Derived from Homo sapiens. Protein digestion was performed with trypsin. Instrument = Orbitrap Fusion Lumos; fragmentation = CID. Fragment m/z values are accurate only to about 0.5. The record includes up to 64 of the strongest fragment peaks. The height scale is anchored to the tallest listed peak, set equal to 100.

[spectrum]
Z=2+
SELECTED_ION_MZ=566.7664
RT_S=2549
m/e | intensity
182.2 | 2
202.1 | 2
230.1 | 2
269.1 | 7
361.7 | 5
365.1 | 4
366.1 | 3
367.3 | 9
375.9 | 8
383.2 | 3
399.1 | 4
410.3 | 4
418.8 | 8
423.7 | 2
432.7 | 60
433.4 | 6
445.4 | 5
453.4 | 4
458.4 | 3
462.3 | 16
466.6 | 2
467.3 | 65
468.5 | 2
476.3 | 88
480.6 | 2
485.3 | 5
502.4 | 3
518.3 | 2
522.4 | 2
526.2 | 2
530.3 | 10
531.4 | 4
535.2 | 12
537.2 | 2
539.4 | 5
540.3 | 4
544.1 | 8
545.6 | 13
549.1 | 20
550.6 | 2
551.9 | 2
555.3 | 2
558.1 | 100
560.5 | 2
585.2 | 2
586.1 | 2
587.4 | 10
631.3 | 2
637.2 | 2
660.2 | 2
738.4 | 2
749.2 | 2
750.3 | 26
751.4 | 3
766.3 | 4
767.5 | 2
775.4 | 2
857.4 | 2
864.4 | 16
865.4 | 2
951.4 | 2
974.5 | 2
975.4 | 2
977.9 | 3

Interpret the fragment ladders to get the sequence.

Since the precursor at m/z 566.7664 has charge 2+, its neutral mass is 1131.518 Da.

y series from the C-terminal end, starting value H2O + H+ (19.018):
y1 182.2: +163.2 = Y
y2 269.1: +86.9 = S
y3 383.2: +114.1 = N
y? 766.3: +383.1 = a gap (residues unknown)
From the last y ion to the whole peptide (MH+): 366.2 = H with the terminal +229.16

The b-ion series, read from the N-terminus, with a start of 1.007 (one proton):
b1 367.3: +366.3 = H with the terminal +229.16
b2 530.3: +163.0 = Y
b3 587.4: +57.1 = G
b4 750.3: +162.9 = Y
b5 864.4: +114.1 = N
b6 951.4: +87.0 = S
Last b -> MH+ - H2O (whole peptide): 163.1 = Y

[TMT6plex]-HYGYNSY matches; calculated mass 1131.519 Da.

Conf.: 98%
Explained peaks: 182.2 is y_1 | 269.1 is y_2 | 365.1 is y_3-H2O | 367.3 is b_1 | 383.2 is y_3 | 432.7 is b_5^2 | 467.3 is b_6-H2O^2 | 476.3 is b_6^2 | 502.4 is a_2 | 530.3 is b_2 | 531.4 is b_2 iso1 | 558.1 is parent-H2O^2 | 587.4 is b_3 | 750.3 is b_4 | 751.4 is b_4 iso1 | 766.3 is y_6 | 864.4 is b_5 | 865.4 is b_5 iso1 | 951.4 is b_6